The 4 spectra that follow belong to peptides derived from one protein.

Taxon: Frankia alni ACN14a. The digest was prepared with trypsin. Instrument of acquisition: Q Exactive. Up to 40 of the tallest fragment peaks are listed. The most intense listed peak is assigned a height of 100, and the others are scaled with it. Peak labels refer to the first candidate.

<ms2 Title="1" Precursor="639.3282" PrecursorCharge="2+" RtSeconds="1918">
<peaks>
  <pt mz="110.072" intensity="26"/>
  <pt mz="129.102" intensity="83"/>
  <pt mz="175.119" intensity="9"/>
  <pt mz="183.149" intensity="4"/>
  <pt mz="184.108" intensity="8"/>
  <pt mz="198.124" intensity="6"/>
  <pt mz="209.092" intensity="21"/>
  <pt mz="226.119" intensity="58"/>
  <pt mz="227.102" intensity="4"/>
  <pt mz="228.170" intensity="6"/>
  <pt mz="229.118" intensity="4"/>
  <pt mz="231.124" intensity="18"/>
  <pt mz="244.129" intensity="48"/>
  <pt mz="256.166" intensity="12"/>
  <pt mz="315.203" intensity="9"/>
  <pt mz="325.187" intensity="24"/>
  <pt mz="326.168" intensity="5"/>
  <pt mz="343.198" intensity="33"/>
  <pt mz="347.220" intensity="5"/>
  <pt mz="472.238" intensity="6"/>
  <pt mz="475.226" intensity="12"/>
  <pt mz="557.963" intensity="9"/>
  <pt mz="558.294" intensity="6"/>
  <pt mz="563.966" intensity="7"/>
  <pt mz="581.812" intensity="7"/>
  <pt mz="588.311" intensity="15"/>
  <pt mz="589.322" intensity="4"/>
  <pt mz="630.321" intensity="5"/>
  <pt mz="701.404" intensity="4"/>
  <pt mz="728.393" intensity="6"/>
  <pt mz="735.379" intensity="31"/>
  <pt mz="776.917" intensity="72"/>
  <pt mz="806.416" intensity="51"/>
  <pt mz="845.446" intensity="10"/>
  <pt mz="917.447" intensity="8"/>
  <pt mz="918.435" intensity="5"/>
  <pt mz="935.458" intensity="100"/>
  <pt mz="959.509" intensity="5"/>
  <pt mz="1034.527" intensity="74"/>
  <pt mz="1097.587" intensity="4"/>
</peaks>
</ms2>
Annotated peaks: 935.46: y8 | 1034.53: y9 | 226.12: b2-18 | 806.42: y7 | 244.13: b2 | 343.20: b3 | 735.38: y6 | 325.19: b3-18 | 588.31: y5 | 475.23: y4 | 315.20: a3 | 917.45: y8-18 | 581.81: y10^2 | 228.17: int. KV | 472.24: b4 | 918.44: y8-17 | 326.17: b3-17 | 630.32: precursor-18^2 | 227.10: b2-17 | 229.12: int. VE
Match: DKVEAFIRNEG - 99%

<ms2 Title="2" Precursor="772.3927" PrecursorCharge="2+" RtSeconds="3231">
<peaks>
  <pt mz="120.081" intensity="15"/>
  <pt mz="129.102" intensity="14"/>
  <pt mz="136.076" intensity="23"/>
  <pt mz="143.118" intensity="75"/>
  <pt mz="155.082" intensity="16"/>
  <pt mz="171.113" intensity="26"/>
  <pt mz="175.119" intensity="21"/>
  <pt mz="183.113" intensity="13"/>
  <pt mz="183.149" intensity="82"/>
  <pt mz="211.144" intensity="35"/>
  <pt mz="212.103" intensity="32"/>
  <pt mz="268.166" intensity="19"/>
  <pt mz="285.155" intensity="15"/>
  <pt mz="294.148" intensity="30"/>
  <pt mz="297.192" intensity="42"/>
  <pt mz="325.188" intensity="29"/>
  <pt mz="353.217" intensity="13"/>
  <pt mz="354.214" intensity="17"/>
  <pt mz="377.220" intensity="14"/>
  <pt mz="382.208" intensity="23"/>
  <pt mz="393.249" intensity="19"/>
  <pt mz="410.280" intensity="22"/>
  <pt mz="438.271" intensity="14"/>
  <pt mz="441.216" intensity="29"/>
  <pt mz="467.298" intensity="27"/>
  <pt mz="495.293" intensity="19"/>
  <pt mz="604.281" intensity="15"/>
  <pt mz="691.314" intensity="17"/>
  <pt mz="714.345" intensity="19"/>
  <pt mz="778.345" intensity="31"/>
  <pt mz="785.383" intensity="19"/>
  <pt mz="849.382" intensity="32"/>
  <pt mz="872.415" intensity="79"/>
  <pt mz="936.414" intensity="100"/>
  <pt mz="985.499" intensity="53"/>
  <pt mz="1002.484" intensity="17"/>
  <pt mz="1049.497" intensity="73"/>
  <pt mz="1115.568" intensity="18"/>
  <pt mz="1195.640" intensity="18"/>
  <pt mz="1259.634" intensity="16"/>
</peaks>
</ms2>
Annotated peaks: 936.41: y8 | 183.15: int. PI-28 | 872.42: y8-64 | 143.12: a2 | 1049.50: y9 | 985.50: y9-64 | 211.14: int. PI | 849.38: y7 | 212.10: int. GGP | 778.35: y6 | 294.15: y2 | 441.22: y3 | 325.19: int. IGGP | 467.30: a6 | 171.11: b2 | 136.08: imm Y | 382.21: b5 | 785.38: y7-64 | 495.29: b6 | 268.17: int. GPI | 714.35: y6-64 | 1195.64: y11-64 | 691.31: y5 | 354.21: a5 | 155.08: int. GP | 1259.63: y11 | 285.16: b4 | 604.28: y4 | 120.08: imm F | 377.22: y3-64 | 129.10: y1-18
Match: GIGGPILSASSYFM(+15.99)K - 99%

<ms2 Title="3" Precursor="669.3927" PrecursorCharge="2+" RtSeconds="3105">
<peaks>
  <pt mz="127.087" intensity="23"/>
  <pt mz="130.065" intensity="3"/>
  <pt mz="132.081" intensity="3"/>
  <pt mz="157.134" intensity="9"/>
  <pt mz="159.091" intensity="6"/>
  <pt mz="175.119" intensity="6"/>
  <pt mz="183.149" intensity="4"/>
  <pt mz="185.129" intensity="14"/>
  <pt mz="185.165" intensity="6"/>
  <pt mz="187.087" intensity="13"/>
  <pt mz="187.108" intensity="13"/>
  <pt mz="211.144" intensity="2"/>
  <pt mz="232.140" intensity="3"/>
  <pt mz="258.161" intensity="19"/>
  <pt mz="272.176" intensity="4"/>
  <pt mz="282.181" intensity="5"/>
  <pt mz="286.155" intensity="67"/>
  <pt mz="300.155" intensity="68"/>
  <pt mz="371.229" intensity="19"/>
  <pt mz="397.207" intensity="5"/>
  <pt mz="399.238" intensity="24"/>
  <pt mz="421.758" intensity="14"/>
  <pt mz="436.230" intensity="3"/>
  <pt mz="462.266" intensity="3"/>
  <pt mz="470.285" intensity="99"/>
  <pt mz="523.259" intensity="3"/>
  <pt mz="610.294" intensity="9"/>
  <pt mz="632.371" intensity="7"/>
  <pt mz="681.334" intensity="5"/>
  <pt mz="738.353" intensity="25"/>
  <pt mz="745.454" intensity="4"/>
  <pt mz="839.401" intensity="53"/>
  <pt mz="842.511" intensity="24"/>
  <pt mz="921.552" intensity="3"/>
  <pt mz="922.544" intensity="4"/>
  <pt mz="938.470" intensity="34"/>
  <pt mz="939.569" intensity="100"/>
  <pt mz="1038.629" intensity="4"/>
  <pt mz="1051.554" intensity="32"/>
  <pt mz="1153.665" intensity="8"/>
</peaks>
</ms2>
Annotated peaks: 939.57: y9 | 470.29: y9^2 | 300.16: b3 | 842.51: y8 | 371.23: int. GITV | 421.76: y8^2 | 185.13: b2 | 187.11: int. VS | 157.13: a2 | 1153.67: y11 | 632.37: y6 | 175.12: y1 | 922.54: y9-17 | 745.45: y7 | 1038.63: y10 | 183.15: int. PL-28 | 462.27: y4 | 921.55: y9-18 | 211.14: int. PL
Match: IADVPPLGITVSR - 99%

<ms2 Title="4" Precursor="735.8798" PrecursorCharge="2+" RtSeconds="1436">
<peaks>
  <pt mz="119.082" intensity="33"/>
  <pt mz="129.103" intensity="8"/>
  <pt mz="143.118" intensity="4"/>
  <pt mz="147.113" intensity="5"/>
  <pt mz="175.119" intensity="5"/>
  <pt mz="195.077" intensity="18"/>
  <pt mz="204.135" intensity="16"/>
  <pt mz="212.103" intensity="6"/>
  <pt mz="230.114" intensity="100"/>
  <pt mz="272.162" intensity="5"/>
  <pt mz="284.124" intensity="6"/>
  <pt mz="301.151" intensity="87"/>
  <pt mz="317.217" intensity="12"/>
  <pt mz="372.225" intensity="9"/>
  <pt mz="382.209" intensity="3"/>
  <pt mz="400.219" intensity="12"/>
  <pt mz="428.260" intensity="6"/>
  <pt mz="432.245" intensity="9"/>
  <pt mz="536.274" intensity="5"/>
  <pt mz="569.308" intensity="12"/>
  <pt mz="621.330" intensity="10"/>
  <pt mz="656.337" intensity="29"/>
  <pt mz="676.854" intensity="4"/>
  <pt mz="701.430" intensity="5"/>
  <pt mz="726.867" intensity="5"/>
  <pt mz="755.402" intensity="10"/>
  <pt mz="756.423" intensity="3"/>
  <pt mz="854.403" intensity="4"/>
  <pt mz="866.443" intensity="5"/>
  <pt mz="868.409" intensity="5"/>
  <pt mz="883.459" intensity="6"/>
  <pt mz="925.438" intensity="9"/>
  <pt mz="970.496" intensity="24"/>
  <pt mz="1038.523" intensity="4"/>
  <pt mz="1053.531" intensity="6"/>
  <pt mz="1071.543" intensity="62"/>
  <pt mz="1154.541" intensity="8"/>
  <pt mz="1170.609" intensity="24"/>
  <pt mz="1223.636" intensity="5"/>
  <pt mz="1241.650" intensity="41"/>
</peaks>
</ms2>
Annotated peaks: 230.11: b2 | 301.15: b3 | 1071.54: y10 | 1241.65: y12 | 656.34: y6 | 970.50: y9 | 1170.61: y11 | 204.14: y2 | 317.22: y3 | 400.22: b4 | 569.31: y5 | 621.33: y12^2 | 755.40: y7 | 432.25: y4 | 372.23: a4 | 129.10: y1-18 | 1154.54: b11 | 883.46: y8 | 212.10: b2-18 | 284.12: b3-17 | 1053.53: y10-18 | 147.11: y1 | 536.27: y10^2 | 866.44: y8-17 | 272.16: int. AVT | 1223.64: y12-18 | 382.21: b4-18
Match: TQAVTSQVSHDLGK - 99%

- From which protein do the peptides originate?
  1L-myo-inositol-1-phosphate synthase (FRAAL6860, Q0RAQ7).

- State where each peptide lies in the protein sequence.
  IADVPPLGITVSR (81-93), TQAVTSQVSHDLGK (241-254), GIGGPILSASSYFMK (320-334), DKVEAFIRNEG (347-357).

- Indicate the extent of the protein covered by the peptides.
  The peptides include 53 of the 357 residues of the protein (15%).